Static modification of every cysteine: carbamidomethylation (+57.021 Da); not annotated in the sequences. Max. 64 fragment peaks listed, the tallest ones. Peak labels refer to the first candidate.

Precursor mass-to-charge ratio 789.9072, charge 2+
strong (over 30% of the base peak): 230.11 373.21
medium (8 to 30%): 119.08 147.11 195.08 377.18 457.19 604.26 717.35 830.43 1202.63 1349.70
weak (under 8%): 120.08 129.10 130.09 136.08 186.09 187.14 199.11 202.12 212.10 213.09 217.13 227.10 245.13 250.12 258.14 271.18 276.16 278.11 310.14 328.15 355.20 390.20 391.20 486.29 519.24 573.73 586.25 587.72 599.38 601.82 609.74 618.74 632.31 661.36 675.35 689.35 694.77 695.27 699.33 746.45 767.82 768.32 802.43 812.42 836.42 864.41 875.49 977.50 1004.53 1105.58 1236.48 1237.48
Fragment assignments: y1 = 147.11 | y2 = 276.16 | y3 = 373.21 | y4 = 486.29 | y5 = 599.38 | y6 = 746.45 | y7 = 875.49 | y8 = 1004.53 | y9 = 1105.58 | y10 = 1202.63 | y10^2+ = 601.82 | y11 = 1349.70 | y11^2+ = 675.35 | b2 = 230.11 | b3 = 377.18 | y1-H2O = 129.10 | y1-NH3 = 130.09 | y2-H2O = 258.14 | y3-H2O = 355.20 | b2-H2O = 212.10 | b2-NH3 = 213.09 | a2 = 202.12 | internal-PT = 199.11 | internal-FP-CO = 217.13 | internal-PE = 227.10 | internal-FP = 245.13 | internal-PTE-H2O = 310.14 | internal-PTE = 328.15 | internal-EFL = 390.20 | internal-PTEE = 457.19 | internal-EEFL = 519.24 | internal-PTEEF = 604.26 | internal-PTEEFL = 717.35 | imm. F = 120.08
Leading candidate: TQFPTEEFLIPEK
ID confidence: very high, 99%
Chemical formula: C74H111N15O23 | Calculated mass: 1577.7977 Da | Bonds covered: 11 of 12 | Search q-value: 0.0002 | Neutral mass: 1577.800 Da

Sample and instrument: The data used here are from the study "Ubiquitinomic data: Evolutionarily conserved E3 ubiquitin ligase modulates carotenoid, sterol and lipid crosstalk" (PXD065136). This sample is of Phaffia rhodozyma origin. Sample details: strain: CBS 6938; genotype: wild type; material: cells; time: 12 h culture; extract: K-ε-GG ubiquitin remnant peptide enrichment. Digested with trypsin. Measured on Q Exactive HF-X (HCD).